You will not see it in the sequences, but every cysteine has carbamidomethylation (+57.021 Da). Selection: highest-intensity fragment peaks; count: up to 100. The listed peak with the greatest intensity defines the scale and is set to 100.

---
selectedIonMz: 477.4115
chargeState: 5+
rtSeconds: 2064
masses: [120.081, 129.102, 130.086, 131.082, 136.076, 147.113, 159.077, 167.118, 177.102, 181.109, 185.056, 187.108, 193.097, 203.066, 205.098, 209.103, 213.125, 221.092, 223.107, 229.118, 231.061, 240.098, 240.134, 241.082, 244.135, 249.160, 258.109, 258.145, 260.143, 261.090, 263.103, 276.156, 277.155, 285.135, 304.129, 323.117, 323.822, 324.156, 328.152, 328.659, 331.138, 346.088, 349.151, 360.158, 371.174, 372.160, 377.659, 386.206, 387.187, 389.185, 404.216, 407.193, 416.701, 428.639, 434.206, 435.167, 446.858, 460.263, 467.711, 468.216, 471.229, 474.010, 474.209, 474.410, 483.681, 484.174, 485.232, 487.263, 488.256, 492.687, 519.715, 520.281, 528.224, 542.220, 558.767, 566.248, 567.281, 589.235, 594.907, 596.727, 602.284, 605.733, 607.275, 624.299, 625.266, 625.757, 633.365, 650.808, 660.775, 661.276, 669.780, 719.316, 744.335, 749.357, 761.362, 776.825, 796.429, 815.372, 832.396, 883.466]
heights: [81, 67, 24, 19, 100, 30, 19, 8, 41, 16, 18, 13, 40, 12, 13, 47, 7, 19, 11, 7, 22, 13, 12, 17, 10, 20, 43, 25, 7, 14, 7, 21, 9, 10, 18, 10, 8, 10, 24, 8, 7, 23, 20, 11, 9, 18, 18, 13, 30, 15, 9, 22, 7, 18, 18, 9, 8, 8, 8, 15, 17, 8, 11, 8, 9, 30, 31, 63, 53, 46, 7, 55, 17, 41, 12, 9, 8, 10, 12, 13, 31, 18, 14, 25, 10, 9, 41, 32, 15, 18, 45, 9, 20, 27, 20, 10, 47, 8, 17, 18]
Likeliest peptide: KMEVIDDDVPSFHAHGYQEK + a calcium ion in place of two protons (+37.947 Da) (site open)
P(correct): 90%
Other contenders: nothing close
Protein: Beta-crystallin B2 (CRYBB2, P02522); Residues: 121-140; Organism: Bos taurus; Neutral mass: 2382.021 Da
Matched peaks:
136.08  Y immonium
120.08  F immonium
129.10  y1-H2O
488.26  b4
209.10  int. HA
492.69  b8^2
258.11  int. QE
542.22  b9^2
193.10  int. GY-CO
650.81  y11^2
485.23  y8^2
602.28  y10^2
484.17  b8-NH3^2
147.11  y1
387.19  y3-NH3
624.30  y5
258.15  y2-H2O
130.09  y1-NH3
231.06  int. DD
276.16  y2
744.34  y6-NH3
349.15  int. GYQ
761.36  y6
221.09  int. GY
377.66  b6^2
372.16  b3-NH3
434.21  y11^3
471.23  b4-NH3
832.40  y7
181.11  int. HA-CO
389.19  b3
607.28  y5-NH3
261.09  int. ME
240.10  int. QE-H2O
386.21  y3-H2O
558.77  y9^2
594.91  y15^3
203.07  int. DD-CO
360.16  int. MEV
474.21  precursor-NH3^5 13C
285.14  int. FH
625.27  b11-H2O^2
483.68  b8-H2O^2
625.76  b11-NH3^2
435.17  b7^2
404.22  y3
371.17  b3-H2O
567.28  y4
460.26  a4
815.37  y14^2
474.01  precursor-NH3^5
323.82  y8^3
474.41  precursor-NH3^5 13C2
416.70  y7^2
229.12  int. EV
260.14  b2

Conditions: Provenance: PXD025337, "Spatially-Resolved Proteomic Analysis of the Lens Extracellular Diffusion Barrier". The sample was prepared from Bos taurus. Laser capture microdissection of three cortical regions; soluble and insoluble fractions prepared; reduction, alkylation, Lys-C/trypsin digestion; LC-MS/MS on Q Exactive Plus. Experimental condition: material: lens cortex (laser capture microdissected). Proteolytic enzyme: trypsin. Acquisition details: instrument Q Exactive Plus, fragmentation HCD.